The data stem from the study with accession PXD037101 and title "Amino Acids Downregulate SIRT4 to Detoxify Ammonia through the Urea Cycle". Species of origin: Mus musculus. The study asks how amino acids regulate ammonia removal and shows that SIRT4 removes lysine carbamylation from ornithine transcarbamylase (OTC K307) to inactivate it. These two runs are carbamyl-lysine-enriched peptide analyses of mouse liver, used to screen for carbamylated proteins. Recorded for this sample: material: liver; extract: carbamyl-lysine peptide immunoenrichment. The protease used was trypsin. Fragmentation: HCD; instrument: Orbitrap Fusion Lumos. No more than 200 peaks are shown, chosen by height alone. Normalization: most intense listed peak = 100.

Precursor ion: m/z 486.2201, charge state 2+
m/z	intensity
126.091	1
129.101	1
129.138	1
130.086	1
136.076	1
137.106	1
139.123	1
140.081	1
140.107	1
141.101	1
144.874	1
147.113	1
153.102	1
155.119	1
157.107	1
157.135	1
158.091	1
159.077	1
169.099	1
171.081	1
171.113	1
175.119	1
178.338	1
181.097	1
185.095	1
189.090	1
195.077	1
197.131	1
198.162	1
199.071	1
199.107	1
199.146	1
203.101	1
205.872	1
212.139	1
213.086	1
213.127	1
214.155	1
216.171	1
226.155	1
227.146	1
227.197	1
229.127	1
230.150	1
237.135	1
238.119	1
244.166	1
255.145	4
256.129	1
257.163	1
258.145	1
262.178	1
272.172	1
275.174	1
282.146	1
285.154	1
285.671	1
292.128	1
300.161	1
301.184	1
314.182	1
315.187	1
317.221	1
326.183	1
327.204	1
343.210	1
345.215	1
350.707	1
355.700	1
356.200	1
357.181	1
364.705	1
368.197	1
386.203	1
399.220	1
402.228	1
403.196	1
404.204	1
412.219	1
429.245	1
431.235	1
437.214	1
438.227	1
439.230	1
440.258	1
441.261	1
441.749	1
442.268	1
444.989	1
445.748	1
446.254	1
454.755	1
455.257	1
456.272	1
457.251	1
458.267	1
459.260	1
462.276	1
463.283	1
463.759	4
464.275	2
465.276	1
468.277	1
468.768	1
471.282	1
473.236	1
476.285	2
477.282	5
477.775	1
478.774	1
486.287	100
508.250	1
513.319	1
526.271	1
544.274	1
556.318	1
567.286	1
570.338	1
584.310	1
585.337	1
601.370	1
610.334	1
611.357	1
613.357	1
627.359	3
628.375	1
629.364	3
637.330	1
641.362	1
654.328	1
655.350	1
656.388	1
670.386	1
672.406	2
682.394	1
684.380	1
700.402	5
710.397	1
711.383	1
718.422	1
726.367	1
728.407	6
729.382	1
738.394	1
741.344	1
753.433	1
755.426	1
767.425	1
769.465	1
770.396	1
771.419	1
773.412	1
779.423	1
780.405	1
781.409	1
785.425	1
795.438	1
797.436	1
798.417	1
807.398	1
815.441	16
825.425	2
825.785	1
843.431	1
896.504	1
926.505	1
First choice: ETSSEYQK [probable]
Modified residues: none | Molecular formula: C40H62N10O18 | Calculated monoisotopic mass: 970.4244 Da | Mass error: +1.3 ppm | Explained intensity: 1% | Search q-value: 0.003 | Source protein: Histamine N-methyltransferase (Hnmt, Q91VF2) | Protein's organism: Mus musculus | Order not fixed by the main ion series: E1-T2
What each peak is: 129.101 y1-H2O, 130.086 y1-NH3, 136.076 Imm-Y, 147.113 y1, 203.101 a2, 213.086 b2-H2O, 257.163 y2-H2O, 258.145 y2-NH3, 275.174 y2, 438.227 y3, 439.230 y3+i, 567.286 y4, 741.344 y6